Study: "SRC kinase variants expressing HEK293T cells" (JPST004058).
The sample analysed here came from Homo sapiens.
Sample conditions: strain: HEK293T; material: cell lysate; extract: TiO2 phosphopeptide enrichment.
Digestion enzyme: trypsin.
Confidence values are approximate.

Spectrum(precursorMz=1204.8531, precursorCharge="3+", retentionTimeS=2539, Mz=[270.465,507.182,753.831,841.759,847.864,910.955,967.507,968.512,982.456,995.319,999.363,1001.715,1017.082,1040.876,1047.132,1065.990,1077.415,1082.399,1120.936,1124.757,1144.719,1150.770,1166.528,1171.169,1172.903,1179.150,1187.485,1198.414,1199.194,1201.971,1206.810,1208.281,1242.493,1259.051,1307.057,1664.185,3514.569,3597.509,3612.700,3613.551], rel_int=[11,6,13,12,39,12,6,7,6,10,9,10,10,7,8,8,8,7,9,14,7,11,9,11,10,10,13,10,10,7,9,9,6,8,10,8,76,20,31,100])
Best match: IPQDSIAEIYNQC(+57.02)EEQGMES(+79.97)PLPAEDDNAIR (confidence 45%) / IPQDSIAEIY(+79.97)NQC(+57.02)EEQGMESPLPAEDDNAIR (confidence 15%) / none of these (confidence 40%)
Assigned peaks (best match):
753.831: y13^2
847.864: y15^2
967.507: b9
968.512: b9 isotope
982.456: y9-H2O
1120.936: y19^2
1199.194: precursor-NH3^3